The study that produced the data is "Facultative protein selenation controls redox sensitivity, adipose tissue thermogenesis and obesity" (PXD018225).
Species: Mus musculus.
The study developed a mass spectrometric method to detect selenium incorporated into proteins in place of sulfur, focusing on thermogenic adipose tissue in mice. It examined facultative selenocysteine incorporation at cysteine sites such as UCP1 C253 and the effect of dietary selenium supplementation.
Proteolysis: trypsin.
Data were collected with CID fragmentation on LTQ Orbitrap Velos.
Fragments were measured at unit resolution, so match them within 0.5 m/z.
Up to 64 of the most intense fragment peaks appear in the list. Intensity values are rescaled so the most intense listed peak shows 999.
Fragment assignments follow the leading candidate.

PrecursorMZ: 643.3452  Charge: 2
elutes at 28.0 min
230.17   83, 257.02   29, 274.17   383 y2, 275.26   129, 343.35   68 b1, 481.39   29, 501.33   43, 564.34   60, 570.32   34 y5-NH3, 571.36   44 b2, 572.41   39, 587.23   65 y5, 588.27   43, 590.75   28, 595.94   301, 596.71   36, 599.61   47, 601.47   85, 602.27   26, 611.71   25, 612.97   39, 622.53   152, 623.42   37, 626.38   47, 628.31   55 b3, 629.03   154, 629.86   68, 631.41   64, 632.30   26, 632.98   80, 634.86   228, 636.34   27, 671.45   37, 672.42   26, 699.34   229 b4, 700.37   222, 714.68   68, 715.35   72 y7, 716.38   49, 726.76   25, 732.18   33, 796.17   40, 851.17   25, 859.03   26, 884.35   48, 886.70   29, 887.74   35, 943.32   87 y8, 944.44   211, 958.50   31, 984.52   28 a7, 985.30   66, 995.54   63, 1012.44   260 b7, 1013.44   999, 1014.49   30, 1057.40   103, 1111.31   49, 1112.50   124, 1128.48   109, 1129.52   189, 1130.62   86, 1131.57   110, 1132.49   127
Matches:
* [TMT6plex]-LC[Nethylmaleimide]GAPSEVR	0.99
Modified residues: a TMT 6/10/11-plex tag on the N-terminus and N-ethylmaleimide on C2
Calculated mass: 1284.6699 Da
Precursor error: +4.6 ppm
Explained intensity: 21%
Protein's organism: Mus musculus
Order not fixed by the main ion series: P5-E7, V8-R9